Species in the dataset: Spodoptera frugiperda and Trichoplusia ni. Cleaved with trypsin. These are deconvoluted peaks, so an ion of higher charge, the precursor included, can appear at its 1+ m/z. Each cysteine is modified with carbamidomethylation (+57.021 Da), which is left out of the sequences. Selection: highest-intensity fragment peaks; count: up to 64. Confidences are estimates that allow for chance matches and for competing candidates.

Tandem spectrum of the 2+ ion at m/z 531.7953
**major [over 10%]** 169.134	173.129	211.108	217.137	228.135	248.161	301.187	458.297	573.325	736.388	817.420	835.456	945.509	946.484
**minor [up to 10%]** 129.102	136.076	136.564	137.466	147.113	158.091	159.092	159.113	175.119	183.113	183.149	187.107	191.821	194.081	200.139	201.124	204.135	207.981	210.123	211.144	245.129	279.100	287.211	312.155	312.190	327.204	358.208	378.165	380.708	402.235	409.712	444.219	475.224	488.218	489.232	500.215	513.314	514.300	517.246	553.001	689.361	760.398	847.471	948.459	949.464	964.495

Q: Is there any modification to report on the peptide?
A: No, none.

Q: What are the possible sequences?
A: VQVYDPITK, almost certain, 99%

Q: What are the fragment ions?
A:
* 129.102 = y1-H2O
* 136.076 = Imm-Y
* 147.113 = y1
* 183.149 = int. PI-CO
* 200.139 = a2
* 210.123 = b2-H2O
* 211.108 = b2-NH3
* 211.144 = int. PI
* 228.135 = b2
* 248.161 = y2
* 279.100 = int. YD
* 312.190 = int. PIT
* 327.204 = b3
* 378.165 = int. VYD
* 458.297 = y4
* 489.232 = int. YDPI
* 573.325 = y5
* 736.388 = y6
* 835.456 = y7
* 945.509 = y8-H2O
* 946.484 = y8-NH3

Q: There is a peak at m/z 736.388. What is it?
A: The signal at m/z 736.388 is annotated y6: the last 6 residues (YDPITK), charge 1+.

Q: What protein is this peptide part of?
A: U3 small nucleolar RNA-associated protein 15 homolog (LOC118274166, A0A2H1WFH4, Spodoptera frugiperda), residues 66 to 74 (not unique: other genes encoding it, 1).

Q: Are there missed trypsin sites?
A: No.